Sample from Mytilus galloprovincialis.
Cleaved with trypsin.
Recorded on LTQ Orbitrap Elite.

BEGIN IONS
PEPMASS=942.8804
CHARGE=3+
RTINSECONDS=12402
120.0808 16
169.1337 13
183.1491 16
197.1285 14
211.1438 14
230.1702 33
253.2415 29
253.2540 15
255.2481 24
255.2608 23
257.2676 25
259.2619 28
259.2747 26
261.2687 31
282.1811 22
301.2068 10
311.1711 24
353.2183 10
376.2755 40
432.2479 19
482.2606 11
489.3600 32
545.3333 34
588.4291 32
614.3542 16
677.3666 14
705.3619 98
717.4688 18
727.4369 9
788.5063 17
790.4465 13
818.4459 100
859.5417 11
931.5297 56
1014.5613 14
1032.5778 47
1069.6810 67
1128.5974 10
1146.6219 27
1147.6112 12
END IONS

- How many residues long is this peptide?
  22 residues long.

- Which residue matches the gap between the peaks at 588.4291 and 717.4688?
  They sit 129.0397 apart, and that matches glutamate (E) (residue mass 129.0426).

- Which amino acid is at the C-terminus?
  Lysine [K].

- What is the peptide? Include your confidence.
  1. (tmt)-AMIC(cam)IITNPVNSTLPLAAEVLK(tmt), probability 0.99

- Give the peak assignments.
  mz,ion
818.4459,b5
705.3619,b4
1069.6810,y8
931.5297,b6
1032.5778,b7
376.2755,y1
545.3333,b3
230.1702,cleaved tag
489.3600,y2
588.4291,y3
1146.6219,b8
311.1711,int(NPV)
282.1811,int(PLA)
432.2479,b2
717.4688,y4
788.5063,y5
183.1491,int(LP-CO)
1014.5613,b7-H2O
197.1285,int(PV)
211.1438,int(LP)
677.3666,a4
169.1337,int(PV-CO)
790.4465,a5
859.5417,y6
482.2606,int(PLAAE)
353.2183,int(PLAA)
301.2068,b1

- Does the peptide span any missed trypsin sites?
  No missed cleavages.